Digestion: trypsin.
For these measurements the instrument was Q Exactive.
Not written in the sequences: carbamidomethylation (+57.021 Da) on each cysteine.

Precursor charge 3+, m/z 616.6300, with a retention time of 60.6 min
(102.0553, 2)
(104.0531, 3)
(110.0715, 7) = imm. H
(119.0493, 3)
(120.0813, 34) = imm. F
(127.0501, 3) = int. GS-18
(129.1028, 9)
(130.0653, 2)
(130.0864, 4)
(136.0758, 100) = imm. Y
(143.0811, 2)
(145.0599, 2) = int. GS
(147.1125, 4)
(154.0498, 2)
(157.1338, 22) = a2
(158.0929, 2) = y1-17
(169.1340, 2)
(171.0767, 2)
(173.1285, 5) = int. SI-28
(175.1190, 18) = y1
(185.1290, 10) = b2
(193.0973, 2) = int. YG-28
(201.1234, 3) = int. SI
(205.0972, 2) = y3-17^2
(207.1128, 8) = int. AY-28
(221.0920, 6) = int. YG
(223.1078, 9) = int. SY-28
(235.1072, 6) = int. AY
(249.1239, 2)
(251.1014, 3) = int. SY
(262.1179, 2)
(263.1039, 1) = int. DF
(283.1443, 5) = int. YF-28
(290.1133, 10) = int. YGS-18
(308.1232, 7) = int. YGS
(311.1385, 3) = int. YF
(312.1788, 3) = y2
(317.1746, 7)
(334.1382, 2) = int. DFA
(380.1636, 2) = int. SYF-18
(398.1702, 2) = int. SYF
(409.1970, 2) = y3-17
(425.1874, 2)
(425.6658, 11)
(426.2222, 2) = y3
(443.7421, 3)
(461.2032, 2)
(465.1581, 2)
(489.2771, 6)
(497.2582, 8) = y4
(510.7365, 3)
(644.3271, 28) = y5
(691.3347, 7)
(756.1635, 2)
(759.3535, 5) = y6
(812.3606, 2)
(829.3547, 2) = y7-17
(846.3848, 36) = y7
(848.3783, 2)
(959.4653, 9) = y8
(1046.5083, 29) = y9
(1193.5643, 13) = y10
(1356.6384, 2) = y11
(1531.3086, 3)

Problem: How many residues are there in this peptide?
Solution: The peptide is 16 residues long.

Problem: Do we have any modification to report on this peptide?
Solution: No modification to report.

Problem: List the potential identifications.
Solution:
  LAYGSYFSISDFANHR: 0.99

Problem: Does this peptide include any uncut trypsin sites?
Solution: Zero missed sites.